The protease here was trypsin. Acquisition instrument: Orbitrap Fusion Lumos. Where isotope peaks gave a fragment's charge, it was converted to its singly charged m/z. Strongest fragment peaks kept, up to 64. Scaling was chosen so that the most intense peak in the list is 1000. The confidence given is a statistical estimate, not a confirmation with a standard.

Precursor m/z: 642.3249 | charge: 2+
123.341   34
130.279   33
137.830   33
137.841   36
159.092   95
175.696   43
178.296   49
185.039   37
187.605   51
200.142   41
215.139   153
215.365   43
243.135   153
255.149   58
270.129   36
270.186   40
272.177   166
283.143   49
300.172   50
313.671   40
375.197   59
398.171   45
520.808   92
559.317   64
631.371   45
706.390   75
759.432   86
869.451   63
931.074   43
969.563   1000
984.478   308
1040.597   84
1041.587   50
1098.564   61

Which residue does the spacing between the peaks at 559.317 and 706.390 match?
The observed gap, 147.073, agrees with the residue mass of phenylalanine (F), 147.068.

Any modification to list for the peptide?
No, nothing to report.

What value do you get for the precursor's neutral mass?
It comes to 1282.635 Da, via (m/z − 1.00728) × 2.

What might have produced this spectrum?
WLDYFALGGNK
Certainty: 99%

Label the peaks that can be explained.
- 159.092: imm. W
- 272.177: a2+
- 300.172: b2+
- 375.197: y4+
- 559.317: y6+
- 706.390: y7+
- 869.451: y8+
- 984.478: y9+

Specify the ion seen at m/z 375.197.
The signal at m/z 375.197 corresponds to y4+, namely the last 4 residues (GGNK), charge 1+.

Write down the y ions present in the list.
y4, y6, y7, y8 and y9.